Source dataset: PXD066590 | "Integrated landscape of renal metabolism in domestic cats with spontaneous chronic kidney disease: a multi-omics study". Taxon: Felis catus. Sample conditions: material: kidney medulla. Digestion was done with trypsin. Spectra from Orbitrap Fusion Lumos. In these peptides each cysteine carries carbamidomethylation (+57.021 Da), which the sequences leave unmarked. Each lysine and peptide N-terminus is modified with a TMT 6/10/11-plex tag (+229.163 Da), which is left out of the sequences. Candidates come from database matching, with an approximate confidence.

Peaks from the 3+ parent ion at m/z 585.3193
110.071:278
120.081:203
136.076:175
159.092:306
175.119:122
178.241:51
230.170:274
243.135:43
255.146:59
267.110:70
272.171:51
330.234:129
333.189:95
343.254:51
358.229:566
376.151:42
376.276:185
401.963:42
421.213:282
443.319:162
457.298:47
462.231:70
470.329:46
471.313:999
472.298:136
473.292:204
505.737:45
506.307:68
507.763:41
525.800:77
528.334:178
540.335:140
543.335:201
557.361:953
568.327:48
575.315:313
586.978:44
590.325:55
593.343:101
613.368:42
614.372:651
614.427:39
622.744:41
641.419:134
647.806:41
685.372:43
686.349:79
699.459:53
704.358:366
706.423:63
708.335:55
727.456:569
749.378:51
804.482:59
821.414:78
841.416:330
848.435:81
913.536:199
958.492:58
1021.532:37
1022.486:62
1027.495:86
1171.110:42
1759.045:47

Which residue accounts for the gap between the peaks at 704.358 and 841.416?
The gap is 137.058, which matches histidine (H), residue mass 137.059.

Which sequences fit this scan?
IEAAIWHEIEASR
How sure: 0.99

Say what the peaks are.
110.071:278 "imm. H"
120.081:203 "none"
136.076:175 "none"
159.092:306 "imm. W"
175.119:122 "y1"
178.241:51 "none"
230.170:274 "cleaved tag"
243.135:43 "internal EI"
255.146:59 "none"
267.110:70 "internal HE"
272.171:51 "none"
330.234:129 "none"
333.189:95 "y3"
343.254:51 "b1"
358.229:566 "none"
376.151:42 "none"
376.276:185 "none"
401.963:42 "none"
421.213:282 "y7++"
443.319:162 "none"
457.298:47 "none"
462.231:70 "y4"
470.329:46 "none"
471.313:999 "none"
472.298:136 "b2"
473.292:204 "none"
505.737:45 "y8-NH3++"
506.307:68 "none"
507.763:41 "none"
525.800:77 "b7++"
528.334:178 "none"
540.335:140 "none"
543.335:201 "b3"
557.361:953 "none"
568.327:48 "none"
575.315:313 "y5"
586.978:44 "none"
590.325:55 "b8++"
593.343:101 "none"
613.368:42 "none"
614.372:651 "b4"
614.427:39 "none"
622.744:41 "none"
641.419:134 "none"
647.806:41 "none"
685.372:43 "none"
686.349:79 "y6-H2O"
699.459:53 "a5"
704.358:366 "y6"
706.423:63 "none"
708.335:55 "none"
727.456:569 "b5"
749.378:51 "none"
804.482:59 "none"
821.414:78 "none"
841.416:330 "y7"
848.435:81 "none"
913.536:199 "b6"
958.492:58 "none"
1021.532:37 "none"
1022.486:62 "none"
1027.495:86 "y8"
1171.110:42 "none"
1759.045:47 "none"

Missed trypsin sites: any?
Zero missed sites.

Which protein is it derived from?
Large ribosomal subunit protein bL19m (MRPL19, A0ABI7Z790), residues 278 to 290.